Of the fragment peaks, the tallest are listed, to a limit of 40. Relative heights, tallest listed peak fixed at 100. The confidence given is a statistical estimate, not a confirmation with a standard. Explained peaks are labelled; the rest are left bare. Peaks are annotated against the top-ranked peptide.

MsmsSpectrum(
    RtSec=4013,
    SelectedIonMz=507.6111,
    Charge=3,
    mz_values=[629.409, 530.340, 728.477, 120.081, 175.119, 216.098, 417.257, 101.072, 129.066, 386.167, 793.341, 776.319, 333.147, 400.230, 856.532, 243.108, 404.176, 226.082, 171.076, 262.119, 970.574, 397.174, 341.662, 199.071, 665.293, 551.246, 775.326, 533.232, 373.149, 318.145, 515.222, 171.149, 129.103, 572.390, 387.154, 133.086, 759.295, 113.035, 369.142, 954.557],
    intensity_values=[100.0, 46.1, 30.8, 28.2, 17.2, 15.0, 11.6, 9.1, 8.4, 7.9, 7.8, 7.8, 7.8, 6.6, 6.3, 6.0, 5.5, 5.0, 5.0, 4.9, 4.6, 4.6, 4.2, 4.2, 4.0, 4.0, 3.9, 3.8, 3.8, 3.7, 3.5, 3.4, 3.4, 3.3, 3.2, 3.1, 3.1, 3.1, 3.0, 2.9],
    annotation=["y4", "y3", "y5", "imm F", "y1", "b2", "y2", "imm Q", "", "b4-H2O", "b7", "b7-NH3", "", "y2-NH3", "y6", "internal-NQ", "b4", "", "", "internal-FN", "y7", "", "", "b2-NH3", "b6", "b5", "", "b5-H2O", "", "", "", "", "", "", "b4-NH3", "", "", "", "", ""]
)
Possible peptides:
  TNSTFNQVVLK(+114.04)R, 0.99
Mods: a diglycine remnant of ubiquitin on K11; Molecular formula: C65H109N21O21; Calculated monoisotopic mass: 1519.8107 Da; Mass error: +0.5 ppm; Backbone bonds with an ion: 9 of 11; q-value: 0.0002; Precursor neutral mass: 1519.811 Da; Order taken from the database: T1-N2, S3-T4

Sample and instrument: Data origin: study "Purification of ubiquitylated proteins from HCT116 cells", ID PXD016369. Sample source (organism): Homo sapiens. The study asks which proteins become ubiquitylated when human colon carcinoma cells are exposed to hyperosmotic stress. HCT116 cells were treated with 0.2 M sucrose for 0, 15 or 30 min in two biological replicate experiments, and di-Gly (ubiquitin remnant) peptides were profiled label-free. Recorded for this sample: strain: HCT116; material: cells; health: colon carcinoma; treatment: untreated; dose: 0 M; time: 0 min; extract: di-Gly peptide enrichment of TUBE-captured ubiquitylated proteins. Protein cleavage by trypsin. Tandem mass spectra were obtained on Q Exactive.